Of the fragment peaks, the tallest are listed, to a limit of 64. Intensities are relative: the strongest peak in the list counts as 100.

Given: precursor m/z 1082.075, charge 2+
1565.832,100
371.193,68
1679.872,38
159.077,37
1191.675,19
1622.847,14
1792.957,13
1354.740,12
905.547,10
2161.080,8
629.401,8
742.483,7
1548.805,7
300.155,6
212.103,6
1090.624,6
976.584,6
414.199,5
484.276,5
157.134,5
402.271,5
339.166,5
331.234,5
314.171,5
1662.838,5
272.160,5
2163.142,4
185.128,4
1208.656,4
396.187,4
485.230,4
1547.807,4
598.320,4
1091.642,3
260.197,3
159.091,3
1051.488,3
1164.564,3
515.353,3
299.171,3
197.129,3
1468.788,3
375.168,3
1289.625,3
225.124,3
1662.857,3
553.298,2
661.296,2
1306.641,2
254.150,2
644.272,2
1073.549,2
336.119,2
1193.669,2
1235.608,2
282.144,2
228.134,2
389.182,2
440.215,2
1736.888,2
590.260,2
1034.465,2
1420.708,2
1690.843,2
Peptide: AIE(cam)INPNYTNAYLNLAALK (favoured); (cam)-AIEINPNYTNAYLNLAALK (outside chance)
Peak labels (top candidate): y2+ 260.197 | y3+ 331.234 | y4+ 402.271 | y5+ 515.353 | y6+ 629.401 | y7+ 742.483 | y8+ 905.547 | y9+ 976.584 | y10+ 1090.624 | y11+ 1191.675 | y12+ 1354.740 | y13+ 1468.788 | y14+ 1565.832 | y15+ 1679.872 | y16+ 1792.957 | b2+ 185.128 | b3+ 371.193 | b4+ 484.276 | b5+ 598.320 | y14-NH3+ 1548.805 | y15-NH3+ 1662.857 | a2+ 157.134 | p+ 2163.142 | internal NP 212.103 | internal IN 228.134 | internal IE(cam)-CO 272.160 | internal IE(cam)-H2O 282.144 | internal NLA 299.171 | internal IE(cam) 300.155 | internal PNY 375.168 | internal E(cam)IN-H2O 396.187 | internal E(cam)IN 414.199 | internal PNYTN 590.260 | internal PNYTNA 661.296

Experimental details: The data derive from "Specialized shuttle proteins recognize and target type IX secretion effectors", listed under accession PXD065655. In terms of species, the sample is from Flavobacterium johnsoniae. Conditions of this sample: strain: CJ1827 (streptomycin-resistant derivative of ATCC 17061); material: cell lysate; medium: Casitone Yeast Extract (CYE); extract: anti-GFP co-immunoprecipitation after DSSO cross-linking. The proteins had been digested by trypsin. Source instrument: Q Exactive Plus. Peaks come from MaxQuant's processed lists, in which most multiply charged fragments are given as 1+.